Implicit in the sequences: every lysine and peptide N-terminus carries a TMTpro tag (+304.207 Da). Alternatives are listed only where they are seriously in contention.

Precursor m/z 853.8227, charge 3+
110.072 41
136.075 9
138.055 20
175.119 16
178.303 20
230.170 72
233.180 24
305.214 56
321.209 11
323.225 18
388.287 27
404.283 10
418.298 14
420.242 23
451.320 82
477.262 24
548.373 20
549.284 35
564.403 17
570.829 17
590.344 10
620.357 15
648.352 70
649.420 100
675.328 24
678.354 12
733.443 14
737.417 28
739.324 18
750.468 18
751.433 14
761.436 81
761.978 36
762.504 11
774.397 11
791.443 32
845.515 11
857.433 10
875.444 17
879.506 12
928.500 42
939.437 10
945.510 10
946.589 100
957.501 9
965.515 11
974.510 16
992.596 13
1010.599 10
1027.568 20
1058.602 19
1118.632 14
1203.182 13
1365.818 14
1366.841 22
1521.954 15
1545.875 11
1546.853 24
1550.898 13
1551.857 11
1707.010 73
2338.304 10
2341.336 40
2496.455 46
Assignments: 451.320 y1 +K, 564.403 y2 +L, 750.468 y4 +GE, 879.506 y5 +E, 992.596 y6 +L, 1521.954 y8 +PK, 477.262 b2 +GD, 739.324 b4 +M[Oxidation]D, 939.437 b6 +VT, 733.443 y4-NH3, 675.328 b4-CH4SO, 774.397 b5-CH4SO, 875.444 b6-CH4SO, 974.510 b7-CH4SO, 305.214 whole tag
Rank 1: GDM[Oxidation]DVTVPKLEGELK
Assignment confidence: high
Formula: C94[13C]21H194N20[15N]6O35S
Share of listed intensity explained: 21%
Cleavages seen: 9 of 14
Protein match: AHNAK nucleoprotein (Ahnak, E9Q616)
Organism: Mus musculus
Neutral mass: 2558.446 Da

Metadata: The specimen is from Mus musculus. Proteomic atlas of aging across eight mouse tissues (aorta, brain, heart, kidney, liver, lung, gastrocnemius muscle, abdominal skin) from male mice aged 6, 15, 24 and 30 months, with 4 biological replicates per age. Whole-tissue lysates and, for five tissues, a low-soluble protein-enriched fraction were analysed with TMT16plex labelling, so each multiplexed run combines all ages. Experimental condition: strain: C57BL/6J; genotype: wild type; mixed in run: ages 6, 15, 24 and 30 months. The protease used was trypsin. The mass spectrometer used for acquisition was Orbitrap Fusion Lumos.